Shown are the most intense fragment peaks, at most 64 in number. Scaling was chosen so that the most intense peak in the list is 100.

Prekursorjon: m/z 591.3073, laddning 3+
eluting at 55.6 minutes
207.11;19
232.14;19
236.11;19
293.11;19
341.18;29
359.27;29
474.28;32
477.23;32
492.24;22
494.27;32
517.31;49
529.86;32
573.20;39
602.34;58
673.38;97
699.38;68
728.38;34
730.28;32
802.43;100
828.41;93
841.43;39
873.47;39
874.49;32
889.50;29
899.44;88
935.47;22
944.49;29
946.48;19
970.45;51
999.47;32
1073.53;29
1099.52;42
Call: KLEEQAEAAEAQDLVK 90%
PTMs: none | Error: +0.1 ppm | Bonds covered: 8 of 15 | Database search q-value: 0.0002 | Protein's organism: Fasciola hepatica | Order not fixed by the main ion series: K1-A6, L14-K16
Marked peaks: 341.18 (b6-18(2+)); 359.27 (y3); 474.28 (y4); 477.23 (b9-17(2+)); 602.34 (y5); 673.38 (y6); 699.38 (b6); 802.43 (y7); 828.41 (b7); 873.47 (y8); 899.44 (b8); 944.49 (y9); 1073.53 (y10); 1099.52 (b10)

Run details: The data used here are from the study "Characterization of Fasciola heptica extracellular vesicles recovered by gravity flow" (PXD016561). This one is from Fasciola hepatica. Recorded for this sample: material: extracellular vesicles from excretory-secretory products; time: adult stage, 5 h culture; extract: gravity flow dialysis isolation. Proteins were digested with trypsin.